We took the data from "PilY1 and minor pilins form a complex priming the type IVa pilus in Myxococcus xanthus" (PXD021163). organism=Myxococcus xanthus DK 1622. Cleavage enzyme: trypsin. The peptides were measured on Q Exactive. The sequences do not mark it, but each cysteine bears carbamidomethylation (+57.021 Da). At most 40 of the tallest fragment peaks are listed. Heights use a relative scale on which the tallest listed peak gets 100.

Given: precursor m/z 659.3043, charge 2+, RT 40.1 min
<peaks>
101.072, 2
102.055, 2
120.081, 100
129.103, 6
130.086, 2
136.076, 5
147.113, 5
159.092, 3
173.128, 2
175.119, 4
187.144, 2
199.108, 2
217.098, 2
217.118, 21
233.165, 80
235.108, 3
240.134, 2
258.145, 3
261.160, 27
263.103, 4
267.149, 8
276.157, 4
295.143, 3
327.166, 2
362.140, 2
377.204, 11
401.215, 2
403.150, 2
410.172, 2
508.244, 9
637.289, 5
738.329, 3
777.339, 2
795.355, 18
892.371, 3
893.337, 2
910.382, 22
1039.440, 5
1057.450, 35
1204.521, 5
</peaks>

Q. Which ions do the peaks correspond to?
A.
147.113,y1
276.157,y2
377.204,y3
508.244,y4
637.289,y5
738.329,y6
795.355,y7
910.382,y8
1057.450,y9
1204.521,y10
261.160,b2
129.103,y1-H2O
130.086,y1-NH3
258.145,y2-H2O
777.339,y7-H2O
892.371,y8-H2O
1039.440,y9-H2O
233.165,a2
235.108,int(FD-CO)
263.103,int(FD)
267.149,int(FF-CO)
295.143,int(FF)
362.140,int(TEM)
410.172,int(FFD)
102.055,imm E
120.081,imm F

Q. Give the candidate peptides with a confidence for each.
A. LFFDGTEMTEK
Confidence: secure
Lower-ranked matches: none found

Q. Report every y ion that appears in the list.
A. y1, y2, y3, y4, y5, y6, y7, y8, y9 and y10.

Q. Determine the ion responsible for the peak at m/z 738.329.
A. m/z 738.329 is due to y6, that is, the last 6 residues (TEMTEK), charge 1+.

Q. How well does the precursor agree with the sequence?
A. Theoretical m/z = 659.3052, thus error = -1.4 ppm.

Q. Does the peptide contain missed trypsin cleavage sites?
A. Zero.